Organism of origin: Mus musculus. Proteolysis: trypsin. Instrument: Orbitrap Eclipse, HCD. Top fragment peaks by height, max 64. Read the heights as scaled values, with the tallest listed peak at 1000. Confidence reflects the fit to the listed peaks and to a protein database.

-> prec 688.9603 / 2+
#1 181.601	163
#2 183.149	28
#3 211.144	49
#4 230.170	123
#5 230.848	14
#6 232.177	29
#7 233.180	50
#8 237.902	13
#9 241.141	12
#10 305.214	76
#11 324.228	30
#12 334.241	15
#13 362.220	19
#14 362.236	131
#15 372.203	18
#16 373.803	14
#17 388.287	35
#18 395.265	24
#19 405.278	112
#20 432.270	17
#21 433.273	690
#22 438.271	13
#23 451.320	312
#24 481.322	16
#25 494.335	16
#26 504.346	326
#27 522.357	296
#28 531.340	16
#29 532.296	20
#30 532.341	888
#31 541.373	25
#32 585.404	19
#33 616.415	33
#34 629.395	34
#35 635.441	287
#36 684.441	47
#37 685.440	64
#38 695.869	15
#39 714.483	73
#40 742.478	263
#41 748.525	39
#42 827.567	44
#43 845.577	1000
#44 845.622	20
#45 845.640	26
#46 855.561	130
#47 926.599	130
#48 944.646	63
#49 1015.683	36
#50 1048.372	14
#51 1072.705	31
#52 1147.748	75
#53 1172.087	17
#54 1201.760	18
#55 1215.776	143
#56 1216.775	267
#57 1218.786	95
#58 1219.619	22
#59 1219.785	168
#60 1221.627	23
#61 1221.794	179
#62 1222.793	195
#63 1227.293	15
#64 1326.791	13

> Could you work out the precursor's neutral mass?
1375.906 Da, which is the difference m/z − 1.00728 multiplied by 2.

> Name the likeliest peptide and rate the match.
(+304.21)-GAVPILAK(+304.21) (prob. 99%)

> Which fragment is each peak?
183.149 -> PI-28 internal, 211.144 -> PI internal, 305.214 -> cleaved tag, 324.228 -> PIL internal, 334.241 -> a1, 362.236 -> b1, 395.265 -> PILA internal, 405.278 -> a2, 433.273 -> b2, 451.320 -> y1, 504.346 -> a3, 522.357 -> y2, 532.341 -> b3, 629.395 -> b4, 635.441 -> y3, 714.483 -> a5, 742.478 -> b5, 748.525 -> y4, 827.567 -> a6, 845.577 -> y5, 855.561 -> b6, 926.599 -> b7, 944.646 -> y6, 1015.683 -> y7